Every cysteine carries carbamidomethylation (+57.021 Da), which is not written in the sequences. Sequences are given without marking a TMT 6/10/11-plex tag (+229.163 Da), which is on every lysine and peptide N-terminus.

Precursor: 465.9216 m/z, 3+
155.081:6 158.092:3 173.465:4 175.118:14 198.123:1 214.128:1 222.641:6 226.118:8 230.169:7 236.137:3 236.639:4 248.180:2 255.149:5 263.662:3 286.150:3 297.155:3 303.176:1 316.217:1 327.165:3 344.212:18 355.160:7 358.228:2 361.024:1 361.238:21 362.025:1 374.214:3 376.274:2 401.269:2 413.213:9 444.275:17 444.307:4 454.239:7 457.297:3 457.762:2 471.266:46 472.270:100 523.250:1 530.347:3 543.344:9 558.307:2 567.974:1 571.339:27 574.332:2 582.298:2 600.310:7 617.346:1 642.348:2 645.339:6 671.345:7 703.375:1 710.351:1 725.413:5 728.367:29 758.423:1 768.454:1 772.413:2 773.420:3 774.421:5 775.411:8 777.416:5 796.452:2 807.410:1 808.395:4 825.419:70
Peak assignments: [(155.08, "int PG"), (158.09, "y1-NH3"), (175.12, "y1"), (226.12, "int PGA"), (230.17, "whole tag"), (236.14, "y4(2+)"), (286.15, "y2-NH3"), (297.16, "int PAQ"), (303.18, "y2"), (316.22, "a1"), (344.21, "b1"), (355.16, "int PGAE"), (374.21, "y3"), (413.21, "y8(2+)"), (444.28, "a2"), (454.24, "y4-NH3"), (471.27, "y4"), (472.27, "b2"), (523.25, "int PGAEPA"), (543.34, "a3"), (571.34, "b3"), (582.30, "y5-H2O"), (600.31, "y5"), (671.35, "y6"), (710.35, "y7-H2O"), (725.41, "b5"), (728.37, "y7"), (768.45, "a6"), (796.45, "b6"), (807.41, "y8-H2O"), (808.40, "y8-NH3"), (825.42, "y8")]
Assignment: NQVPGAEPAQR, probability 99%
Matched intensity: 79%
Cleavages seen: 10 of 10
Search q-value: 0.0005
Protein: Eukaryotic translation initiation factor 2A (CTHT_0017410, G0S2J1)
Observed mass: 1394.743 Da
Residues the ladder does not order: none

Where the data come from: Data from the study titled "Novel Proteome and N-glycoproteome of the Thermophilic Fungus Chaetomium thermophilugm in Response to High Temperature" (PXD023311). The sample derives from Thermochaetoides thermophila. Conditions of this sample: strain: CGMCC 3.17990; material: mycelium; medium: CCM medium; time: 3 days growth; temperature: 30, 50 and 55 °C mixed in one TMT set; fraction: 11. Peptides were generated by digestion with trypsin. MS instrument: Q Exactive Plus | fragmentation: HCD.